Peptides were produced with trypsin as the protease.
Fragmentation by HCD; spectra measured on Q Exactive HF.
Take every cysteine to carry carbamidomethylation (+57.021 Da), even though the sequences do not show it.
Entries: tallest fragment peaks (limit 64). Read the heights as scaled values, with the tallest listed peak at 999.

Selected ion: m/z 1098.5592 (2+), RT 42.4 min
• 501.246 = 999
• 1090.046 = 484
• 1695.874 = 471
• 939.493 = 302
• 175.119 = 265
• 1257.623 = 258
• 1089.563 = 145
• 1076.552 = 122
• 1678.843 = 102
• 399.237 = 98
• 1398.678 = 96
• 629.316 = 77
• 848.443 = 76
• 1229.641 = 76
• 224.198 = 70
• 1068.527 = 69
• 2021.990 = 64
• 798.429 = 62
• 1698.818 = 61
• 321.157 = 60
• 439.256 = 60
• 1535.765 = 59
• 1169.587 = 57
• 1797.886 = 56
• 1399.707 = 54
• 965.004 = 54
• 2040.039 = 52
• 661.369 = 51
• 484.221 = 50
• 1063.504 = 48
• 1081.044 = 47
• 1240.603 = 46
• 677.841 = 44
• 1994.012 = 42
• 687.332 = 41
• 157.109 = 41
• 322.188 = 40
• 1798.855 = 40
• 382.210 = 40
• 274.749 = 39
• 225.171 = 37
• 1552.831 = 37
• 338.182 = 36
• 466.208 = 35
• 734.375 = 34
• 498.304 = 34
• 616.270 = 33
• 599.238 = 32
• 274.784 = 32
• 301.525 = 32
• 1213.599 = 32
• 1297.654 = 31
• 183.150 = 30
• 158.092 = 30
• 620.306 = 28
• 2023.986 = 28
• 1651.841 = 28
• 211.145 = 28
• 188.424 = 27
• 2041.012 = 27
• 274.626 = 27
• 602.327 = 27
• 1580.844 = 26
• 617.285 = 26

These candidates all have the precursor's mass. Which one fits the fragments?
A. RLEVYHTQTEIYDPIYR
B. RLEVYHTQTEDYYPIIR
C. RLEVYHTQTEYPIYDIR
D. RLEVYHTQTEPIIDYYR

Answer: D, RLEVYHTQTEPIIDYYR. Matched b and y ions: 18 for A, 17 for B, 17 for C and 25 for D.

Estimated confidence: 99%
Fragment matches: y(1) 175.119; y(2) 338.182; y(3) 501.246; y(4) 616.270; y(7) 939.493; y(8) 1068.527; y(9) 1169.587; y(10) 1297.654; y(11) 1398.678; y(12) 1535.765; y(13) 1698.818; y(14) 1797.886; y(16) 2040.039; b(3) 399.237; b(4) 498.304; b(5) 661.369; b(6) 798.429; b(10) 1257.623; b(10)(2+) 629.316; b(11)(2+) 677.841; b(12)(2+) 734.375; b(13) 1580.844; b(14) 1695.874; b(14)(2+) 848.443; b(16) 2021.990; y(1)-18 157.109; y(1)-17 158.092; y(2)-17 321.157; y(3)-17 484.221; y(4)-17 599.238; b(3)-17 382.210; b(10)-17 1240.603; b(10)-18(2+) 620.306; b(14)-17 1678.843; a(16) 1994.012; p-18(2+) 1089.563; p-17(2+) 1090.046; int. PI-28 183.150; int. PI 211.145; int. PIID 439.256